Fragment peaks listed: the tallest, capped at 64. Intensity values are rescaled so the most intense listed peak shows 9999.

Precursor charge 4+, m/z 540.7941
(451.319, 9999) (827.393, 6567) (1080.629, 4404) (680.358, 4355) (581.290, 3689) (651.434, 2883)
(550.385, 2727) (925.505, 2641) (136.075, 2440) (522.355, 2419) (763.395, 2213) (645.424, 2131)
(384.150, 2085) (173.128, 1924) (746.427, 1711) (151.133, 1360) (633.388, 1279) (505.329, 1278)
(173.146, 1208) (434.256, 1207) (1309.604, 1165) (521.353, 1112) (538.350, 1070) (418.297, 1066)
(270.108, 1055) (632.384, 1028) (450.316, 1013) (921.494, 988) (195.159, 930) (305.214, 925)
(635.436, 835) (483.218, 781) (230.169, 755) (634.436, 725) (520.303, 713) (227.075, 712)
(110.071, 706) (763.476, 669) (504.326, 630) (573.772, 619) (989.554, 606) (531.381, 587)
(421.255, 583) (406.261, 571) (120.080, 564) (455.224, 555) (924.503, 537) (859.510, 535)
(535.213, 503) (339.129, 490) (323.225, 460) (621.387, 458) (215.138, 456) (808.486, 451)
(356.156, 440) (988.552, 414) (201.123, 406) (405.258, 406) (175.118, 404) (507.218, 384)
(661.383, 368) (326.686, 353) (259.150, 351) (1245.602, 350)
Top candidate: (+304.21)-EM(+15.99)VM(+15.99)PGDNVSITVK(+304.21) 99%
PTMs: a TMTpro tag on the N-terminus, oxidation on M2, oxidation on M4 and a TMTpro tag on K14; Precursor mass error: +0.4 ppm; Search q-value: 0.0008; Precursor neutral mass: 2159.147 Da
Marked peaks:
(451.319, 9999)(y(1)) (827.393, 6567)(b(4)) (1080.629, 4404)(?) (680.358, 4355)(b(3)) (581.290, 3689)(b(2)) (651.434, 2883)(y(3))
(550.385, 2727)(y(2)) (925.505, 2641)(?) (136.075, 2440)(?) (522.355, 2419)(?) (763.395, 2213)(b(4)-CH4SO) (645.424, 2131)(?)
(384.150, 2085)(int PGDN) (173.128, 1924)(?) (746.427, 1711)(?) (151.133, 1360)(?) (633.388, 1279)(?) (505.329, 1278)(?)
(173.146, 1208)(?) (434.256, 1207)(b(1)) (1309.604, 1165)(b(9)) (521.353, 1112)(?) (538.350, 1070)(?) (418.297, 1066)(?)
(270.108, 1055)(int PGD) (632.384, 1028)(?) (450.316, 1013)(?) (921.494, 988)(?) (195.159, 930)(?) (305.214, 925)(whole tag)
(635.436, 835)(?) (483.218, 781)(int PGDNV) (230.169, 755)(?) (634.436, 725)(?) (520.303, 713)(?) (227.075, 712)(?)
(110.071, 706)(?) (763.476, 669)(?) (504.326, 630)(?) (573.772, 619)(?) (989.554, 606)(?) (531.381, 587)(?)
(421.255, 583)(?) (406.261, 571)(a(1)) (120.080, 564)(?) (455.224, 555)(?) (924.503, 537)(?) (859.510, 535)(?)
(535.213, 503)(?) (339.129, 490)(?) (323.225, 460)(?) (621.387, 458)(?) (215.138, 456)(?) (808.486, 451)(?)
(356.156, 440)(?) (988.552, 414)(?) (201.123, 406)(?) (405.258, 406)(?) (175.118, 404)(?) (507.218, 384)(?)
(661.383, 368)(?) (326.686, 353)(?) (259.150, 351)(?) (1245.602, 350)(b(9)-CH4SO)

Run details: Protease used: trypsin. For these measurements the instrument was Orbitrap Exploris 480. Where isotope peaks gave a fragment's charge, it was converted to its singly charged m/z.